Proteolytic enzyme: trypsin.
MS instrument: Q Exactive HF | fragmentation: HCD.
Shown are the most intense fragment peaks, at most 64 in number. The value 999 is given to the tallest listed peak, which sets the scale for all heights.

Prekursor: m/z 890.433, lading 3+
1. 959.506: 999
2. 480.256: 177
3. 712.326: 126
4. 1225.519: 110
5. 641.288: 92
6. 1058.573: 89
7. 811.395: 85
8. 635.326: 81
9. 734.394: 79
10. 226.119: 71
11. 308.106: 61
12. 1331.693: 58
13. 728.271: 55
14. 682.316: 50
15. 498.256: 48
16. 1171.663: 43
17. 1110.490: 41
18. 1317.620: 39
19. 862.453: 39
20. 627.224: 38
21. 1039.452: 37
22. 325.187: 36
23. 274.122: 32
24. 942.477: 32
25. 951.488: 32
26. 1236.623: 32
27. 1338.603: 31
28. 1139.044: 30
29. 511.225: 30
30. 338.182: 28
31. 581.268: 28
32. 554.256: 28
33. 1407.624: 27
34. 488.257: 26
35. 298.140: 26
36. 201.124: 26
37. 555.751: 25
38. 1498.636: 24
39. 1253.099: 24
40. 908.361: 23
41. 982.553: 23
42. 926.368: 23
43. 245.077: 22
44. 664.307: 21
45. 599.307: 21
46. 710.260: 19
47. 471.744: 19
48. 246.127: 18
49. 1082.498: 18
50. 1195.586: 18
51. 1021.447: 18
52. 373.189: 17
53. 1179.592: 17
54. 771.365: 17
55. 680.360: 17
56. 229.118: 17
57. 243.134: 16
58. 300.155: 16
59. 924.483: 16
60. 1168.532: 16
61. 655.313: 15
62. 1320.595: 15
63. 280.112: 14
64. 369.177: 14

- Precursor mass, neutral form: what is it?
  The calculation (m/z − 1.00728) × 3 returns 2668.277 Da.

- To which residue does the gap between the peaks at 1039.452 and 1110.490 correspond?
  Here the gap is 71.038, a match for alanine (A) with its residue mass of 71.037.

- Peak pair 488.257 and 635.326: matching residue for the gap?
  The gap is 147.069, which matches phenylalanine (F), residue mass 147.068.

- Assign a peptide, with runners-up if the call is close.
  FC[Carbamidomethyl]FGDTPTLADIC[Carbamidomethyl]LVPQVFNAQR
Posterior probability: 0.99

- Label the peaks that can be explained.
  959.506 is y8, 480.256 is y8++, 1225.519 is b11, 1058.573 is y9, 635.326 is y5, 734.394 is y6, 226.119 is internal PQ, 308.106 is b2, 1331.693 is y11, 728.271 is b6, 498.256 is internal PTLAD, 1171.663 is y10, 1110.490 is b10, 862.453 is y7, 627.224 is b5, 1039.452 is b9, 325.187 is internal VPQ, 274.122 is internal IC[Carbamidomethyl], 942.477 is y8-NH3, 1338.603 is b12, 488.257 is y4, 201.124 is internal DI-CO, 1498.636 is b13, 1253.099 is y22-NH3++, 908.361 is b8-H2O, 926.368 is b8, 710.260 is b6-H2O, 471.744 is y8-NH3++, 246.127 is internal IC[Carbamidomethyl]-CO, 1082.498 is a10, 1021.447 is b9-H2O, 373.189 is internal C[Carbamidomethyl]LV, 229.118 is internal DI, 300.155 is internal TPT, 1320.595 is b12-H2O, 280.112 is a2

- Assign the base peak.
  Ion: y8. m/z: 959.506. Corresponds to the last 8 residues (PQVFNAQR), charge 1+.

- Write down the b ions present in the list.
  b2, b5, b6, b8, b9, b10, b11, b12 and b13.